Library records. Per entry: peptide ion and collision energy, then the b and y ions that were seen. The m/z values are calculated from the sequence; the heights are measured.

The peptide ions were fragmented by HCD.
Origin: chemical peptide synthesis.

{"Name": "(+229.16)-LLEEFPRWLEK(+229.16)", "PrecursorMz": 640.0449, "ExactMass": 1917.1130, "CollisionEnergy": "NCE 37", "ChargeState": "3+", "peaks": {"602.86": [100, "y7++"],"714.42": [68, "b4"],"343.25": [54, "b1"],"376.28": [54, "y1"],"505.32": [50, "y2"],"585.38": [48, "b3"],"618.40": [39, "y3"],"667.38": [38, "y8++"],"557.83": [35, "b7++"],"788.44": [33, "y10++"],"804.48": [32, "y4"],"456.34": [30, "b2"],"861.49": [29, "b5"],"529.32": [26, "y6++"],"731.90": [12, "y9++"],"771.93": [11, "b10++"],"480.80": [3, "y5++"],"650.87": [3, "b8++"],"707.41": [3, "b9++"],"958.54": [2, "b6"],"1057.64": [2, "y6"],"309.70": [1, "y3++"],"402.74": [1, "y4++"],"960.58": [1, "y5"]}}

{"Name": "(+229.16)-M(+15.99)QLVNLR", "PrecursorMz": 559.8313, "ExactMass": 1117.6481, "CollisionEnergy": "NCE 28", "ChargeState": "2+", "peaks": {"175.12": [100, "y1"],"717.42": [32, "b4"],"618.35": [28, "b3"],"742.46": [28, "y6"],"831.46": [26, "b5"],"944.54": [19, "b6"],"377.21": [18, "b1"],"505.26": [14, "b2"],"614.40": [13, "y5"],"288.20": [12, "y2"],"501.31": [11, "y4"],"402.25": [6, "y3"]}}

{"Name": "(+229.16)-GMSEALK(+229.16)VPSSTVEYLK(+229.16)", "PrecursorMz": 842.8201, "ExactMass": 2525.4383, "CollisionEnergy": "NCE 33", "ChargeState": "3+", "peaks": {"588.35": [100, "b7++"],"1252.70": [63, "y9"],"637.88": [57, "b8++"],"376.28": [47, "y1"],"652.42": [28, "y3"],"705.34": [27, "b5"],"489.36": [24, "y2"],"818.43": [24, "b6"],"634.31": [23, "b4"],"781.47": [23, "y4"],"938.02": [23, "b14++"],"1019.55": [23, "b15++"],"1175.69": [16, "b7"],"823.96": [12, "b12++"],"1274.75": [12, "b8"],"287.19": [11, "b1"],"418.23": [11, "b2"],"880.53": [11, "y5"],"1351.77": [11, "y10"],"1120.63": [9, "y16++"],"505.26": [8, "b3"],"729.92": [8, "b10++"],"873.50": [8, "b13++"],"1068.61": [8, "y7"],"1155.65": [8, "y8"],"773.44": [7, "b11++"],"981.58": [7, "y6"],"855.02": [5, "y11++"],"911.56": [3, "y12++"],"947.08": [3, "y13++"],"1055.11": [3, "y15++"],"1076.09": [3, "b16++"],"686.41": [1, "b9++"]}}

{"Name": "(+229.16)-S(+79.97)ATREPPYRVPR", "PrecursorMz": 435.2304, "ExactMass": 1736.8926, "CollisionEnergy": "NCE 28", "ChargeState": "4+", "peaks": {"442.76": [100, "y7++"],"175.12": [27, "y1"],"272.17": [19, "y2"],"424.24": [19, "y10+++"],"447.92": [18, "y11+++"],"507.28": [16, "y8++"],"371.24": [14, "y3"],"394.23": [14, "y6++"],"427.70": [11, "b5++"],"390.56": [8, "y9+++"],"476.23": [7, "b6++"],"295.51": [5, "y7+++"],"456.56": [5, "b9+++"],"363.18": [4, "b4++"],"397.17": [4, "b1"],"136.59": [2, "y2++"],"186.12": [2, "y3++"],"264.17": [2, "y4++"]}}

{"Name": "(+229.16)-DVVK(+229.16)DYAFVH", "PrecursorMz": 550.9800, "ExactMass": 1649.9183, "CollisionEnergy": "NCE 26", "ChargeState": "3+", "peaks": {"156.08": [100, "y1"],"748.43": [74, "b9++"],"698.90": [59, "b8++"],"625.36": [26, "b7++"],"508.31": [24, "b5++"],"255.15": [13, "y2"],"589.84": [6, "b6++"],"636.31": [4, "y5"],"345.20": [2, "b1"],"402.21": [2, "y3"],"450.80": [1, "b4++"]}}

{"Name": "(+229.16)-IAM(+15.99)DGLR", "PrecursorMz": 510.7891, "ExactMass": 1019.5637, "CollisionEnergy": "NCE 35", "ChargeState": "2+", "peaks": {"345.22": [100, "y3"],"175.12": [43, "y1"],"343.25": [18, "b1"],"414.29": [10, "b2"],"288.20": [9, "y2"],"676.35": [7, "b4"],"733.38": [5, "b5"],"460.25": [4, "y4"],"678.32": [2, "y6"],"846.46": [2, "b6"],"561.33": [1, "b3"]}}

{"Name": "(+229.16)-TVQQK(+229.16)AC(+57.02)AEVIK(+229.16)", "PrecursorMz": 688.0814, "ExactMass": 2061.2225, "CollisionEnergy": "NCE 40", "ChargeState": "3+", "peaks": {"376.28": [100, "y1"],"737.91": [92, "b9++"],"331.22": [64, "b1"],"489.36": [60, "y2"],"558.34": [47, "b3"],"430.29": [40, "b2"],"588.43": [39, "y3"],"522.33": [32, "b5++"],"787.44": [32, "b10++"],"637.87": [30, "b7++"],"1019.58": [28, "y7"],"686.40": [26, "b4"],"948.54": [26, "y6"],"788.51": [24, "y5"],"673.39": [23, "b8++"],"717.47": [22, "y4"],"557.85": [21, "b6++"],"816.98": [14, "y10++"],"843.98": [12, "b11++"],"866.51": [12, "y11++"],"752.95": [10, "y9++"],"688.92": [9, "y8++"],"1474.81": [7, "b9"],"1043.66": [5, "b5"],"1114.70": [4, "b6"],"1274.73": [3, "b7"],"1345.77": [3, "b8"],"1573.88": [3, "b10"],"1376.83": [2, "y8"]}}

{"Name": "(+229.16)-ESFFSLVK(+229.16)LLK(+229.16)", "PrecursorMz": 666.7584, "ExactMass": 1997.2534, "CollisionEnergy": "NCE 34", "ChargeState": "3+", "peaks": {"698.92": [100, "b8++"],"376.28": [70, "y1"],"359.21": [60, "b1"],"480.35": [50, "y4++"],"489.36": [50, "y2"],"602.44": [50, "y3"],"755.46": [50, "b9++"],"820.53": [50, "y10++"],"703.48": [40, "y8++"],"812.00": [40, "b10++"],"529.89": [30, "y5++"],"629.95": [30, "y7++"],"446.24": [20, "b2"],"593.31": [20, "b3"],"777.02": [20, "y9++"],"959.70": [20, "y4"],"1039.57": [20, "b7"],"586.43": [10, "y6++"],"740.38": [10, "b4"],"827.41": [10, "b5"],"940.50": [10, "b6"]}}

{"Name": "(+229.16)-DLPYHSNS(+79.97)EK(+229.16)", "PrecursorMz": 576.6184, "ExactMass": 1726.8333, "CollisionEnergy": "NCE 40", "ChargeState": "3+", "peaks": {"718.40": [100, "b4"],"458.28": [90, "b2"],"376.28": [66, "y1"],"345.20": [45, "b1"],"555.33": [36, "b3"],"505.32": [28, "y2"],"428.23": [17, "b5++"],"471.75": [14, "b6++"],"528.77": [4, "b7++"],"855.46": [4, "b5"]}}

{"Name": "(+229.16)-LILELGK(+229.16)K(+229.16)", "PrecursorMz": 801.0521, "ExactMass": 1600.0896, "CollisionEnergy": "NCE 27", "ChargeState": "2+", "peaks": {"456.34": [100, "b2"],"343.25": [84, "b1"],"790.56": [76, "y3"],"698.46": [70, "b4"],"569.42": [54, "b3"],"903.64": [48, "y4"],"811.55": [46, "b5"],"1145.77": [46, "y6"],"376.28": [44, "y1"],"1032.68": [38, "y5"],"1258.85": [36, "y7"],"629.93": [29, "y7++"],"452.32": [28, "y4++"],"573.39": [22, "y6++"],"613.42": [22, "b7++"],"733.53": [14, "y2"],"1225.83": [14, "b7"],"516.84": [8, "y5++"],"868.57": [7, "b6"]}}

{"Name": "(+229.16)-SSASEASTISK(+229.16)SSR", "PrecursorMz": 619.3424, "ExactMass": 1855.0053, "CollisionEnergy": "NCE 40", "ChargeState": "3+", "peaks": {"175.12": [100, "y1"],"691.35": [99, "b5"],"583.34": [61, "y9++"],"762.38": [57, "b6"],"562.30": [47, "b4"],"841.45": [44, "b13++"],"793.47": [39, "y5"],"475.27": [34, "b3"],"317.20": [32, "b1"],"1165.67": [24, "y9"],"404.23": [23, "b2"],"1094.64": [23, "y8"],"770.41": [21, "y13++"],"950.46": [18, "b8"],"1007.60": [18, "y7"],"647.86": [16, "y10++"],"262.15": [15, "y2"],"349.18": [15, "y3"],"754.42": [14, "b11++"],"353.72": [13, "y4++"],"397.24": [13, "y5++"],"726.90": [12, "y12++"],"1063.55": [12, "b9"],"453.78": [11, "y6++"],"797.94": [10, "b12++"],"1150.58": [10, "b10"],"906.56": [9, "y6"]}}

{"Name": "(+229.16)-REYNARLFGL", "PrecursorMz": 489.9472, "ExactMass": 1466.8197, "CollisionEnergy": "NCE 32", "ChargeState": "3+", "peaks": {"189.12": [100, "y2"],"132.10": [67, "y1"],"258.16": [44, "b2++"],"396.71": [27, "b4++"],"676.41": [27, "y6"],"193.64": [21, "b1++"],"790.46": [19, "y7"],"432.23": [17, "b5++"],"953.52": [17, "y8"],"336.19": [15, "y3"],"510.28": [12, "b6++"],"605.38": [12, "y5"],"640.36": [10, "b8++"],"339.69": [8, "b3++"],"668.87": [8, "b9++"],"678.38": [6, "b3"],"1082.56": [4, "y9"]}}